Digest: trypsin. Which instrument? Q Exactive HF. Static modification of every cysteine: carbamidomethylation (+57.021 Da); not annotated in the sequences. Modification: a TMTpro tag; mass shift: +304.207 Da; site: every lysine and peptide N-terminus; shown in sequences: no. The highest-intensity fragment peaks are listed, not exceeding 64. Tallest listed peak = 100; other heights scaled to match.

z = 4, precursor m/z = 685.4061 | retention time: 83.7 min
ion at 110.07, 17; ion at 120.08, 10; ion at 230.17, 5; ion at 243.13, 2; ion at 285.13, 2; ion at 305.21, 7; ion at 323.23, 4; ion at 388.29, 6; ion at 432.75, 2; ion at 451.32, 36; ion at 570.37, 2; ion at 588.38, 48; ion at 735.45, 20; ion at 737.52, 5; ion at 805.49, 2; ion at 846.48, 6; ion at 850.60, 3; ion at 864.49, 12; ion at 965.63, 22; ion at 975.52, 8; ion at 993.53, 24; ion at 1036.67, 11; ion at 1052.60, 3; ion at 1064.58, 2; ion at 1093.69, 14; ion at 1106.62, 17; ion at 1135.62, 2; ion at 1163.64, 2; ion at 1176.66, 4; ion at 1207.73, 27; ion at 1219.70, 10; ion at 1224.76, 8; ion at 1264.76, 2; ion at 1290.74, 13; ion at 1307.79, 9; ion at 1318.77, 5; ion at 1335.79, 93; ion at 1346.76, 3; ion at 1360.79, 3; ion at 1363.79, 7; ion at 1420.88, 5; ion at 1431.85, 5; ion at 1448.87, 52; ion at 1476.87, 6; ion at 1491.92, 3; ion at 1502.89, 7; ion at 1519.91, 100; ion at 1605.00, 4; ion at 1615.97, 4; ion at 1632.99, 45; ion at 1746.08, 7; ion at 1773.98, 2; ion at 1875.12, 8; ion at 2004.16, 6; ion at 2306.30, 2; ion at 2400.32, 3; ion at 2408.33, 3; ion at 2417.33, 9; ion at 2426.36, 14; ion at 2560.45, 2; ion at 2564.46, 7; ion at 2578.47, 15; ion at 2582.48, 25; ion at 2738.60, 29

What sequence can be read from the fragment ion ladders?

With m/z 685.4061 and charge 4+, the precursor has a neutral mass of 2737.595 Da.

y series, reading in from the C-terminus, initial value water plus a proton (19.018):
y1 451.32: +432.30 = K(+304.21)
y2 588.38: +137.06 = H
y3 735.45: +147.07 = F
y4 864.49: +129.04 = E
y5 993.53: +129.04 = E
y6 1106.62: +113.09 = L/I
y7 1219.70: +113.08 = L/I
y8 1290.74: +71.04 = A
y? 1773.98: +483.24 = an unassigned stretch
Whole peptide (MH+) minus the last y ion: 964.62 = an unassigned stretch

The b ions, taken from the N-terminus, build up from a proton (1.007):
b1 737.52: +736.51 = K(+304.21) with the terminal +304.21
b2 850.60: +113.08 = L/I
b3 965.63: +115.03 = D
b4 1036.67: +71.04 = A
b5 1093.69: +57.02 = G
b6 1207.73: +114.04 = N
b7 1335.79: +128.06 = Q
b8 1448.87: +113.08 = L/I
b9 1519.91: +71.04 = A
b10 1632.99: +113.08 = L/I
b11 1746.08: +113.09 = L/I
b12 1875.12: +129.04 = E
b13 2004.16: +129.04 = E
From the last b ion to the whole peptide (MH+ - H2O): 716.43 = an unassigned stretch

The match is KLDAGNQLALIEEFHK (calculated mass 2737.595 Da). The masses do not tell L from I, so that choice is not read from the ladders.

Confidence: 99%
Peak labels:
- 110.07: imm(H)
- 120.08: imm(F)
- 243.13: int(IE)
- 285.13: int(FH)
- 305.21: cleaved tag
- 432.75: y4²⁺
- 451.32: y1
- 570.37: y2-H2O
- 588.38: y2
- 735.45: y3
- 737.52: b1
- 846.48: y4-H2O
- 850.60: b2
- 864.49: y4
- 965.63: b3
- 975.52: y5-H2O
- 993.53: y5
- 1036.67: b4
- 1093.69: b5
- 1106.62: y6
- 1207.73: b6
- 1219.70: y7
- 1290.74: y8
- 1307.79: a7
- 1318.77: b7-NH3
- 1335.79: b7
- 1420.88: a8
- 1431.85: b8-NH3
- 1448.87: b8
- 1491.92: a9
- 1502.89: b9-NH3
- 1519.91: b9
- 1605.00: a10
- 1615.97: b10-NH3
- 1632.99: b10
- 1746.08: b11
- 1773.98: y13
- 1875.12: b12
- 2004.16: b13
- 2738.60: parent